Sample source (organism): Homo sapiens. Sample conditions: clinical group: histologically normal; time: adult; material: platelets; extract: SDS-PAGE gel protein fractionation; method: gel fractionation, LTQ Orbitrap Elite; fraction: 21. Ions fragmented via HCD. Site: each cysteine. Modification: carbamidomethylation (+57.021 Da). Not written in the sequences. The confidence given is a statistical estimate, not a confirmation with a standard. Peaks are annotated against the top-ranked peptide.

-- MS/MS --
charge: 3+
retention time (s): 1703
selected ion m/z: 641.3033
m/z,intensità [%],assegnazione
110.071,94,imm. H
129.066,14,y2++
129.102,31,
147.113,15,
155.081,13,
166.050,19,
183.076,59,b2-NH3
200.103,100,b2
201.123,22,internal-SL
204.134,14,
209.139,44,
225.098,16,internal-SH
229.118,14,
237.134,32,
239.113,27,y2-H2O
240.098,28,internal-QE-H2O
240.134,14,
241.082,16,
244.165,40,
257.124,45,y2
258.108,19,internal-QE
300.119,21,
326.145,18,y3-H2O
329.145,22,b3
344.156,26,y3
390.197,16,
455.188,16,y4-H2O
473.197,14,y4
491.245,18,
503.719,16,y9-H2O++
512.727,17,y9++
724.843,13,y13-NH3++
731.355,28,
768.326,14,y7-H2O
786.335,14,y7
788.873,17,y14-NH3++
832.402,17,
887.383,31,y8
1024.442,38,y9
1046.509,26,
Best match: AQEQQSLIHTNQAESHT
Confidence: 0.99
Mods: none; Calculated monoisotopic mass: 1920.8926 Da; Precursor mass error: -2.3 ppm; Backbone bonds with an ion: 8 of 16; From protein: Multimerin-1 (MMRN1, Q13201); Organism: Homo sapiens; Measured neutral mass: 1920.888 Da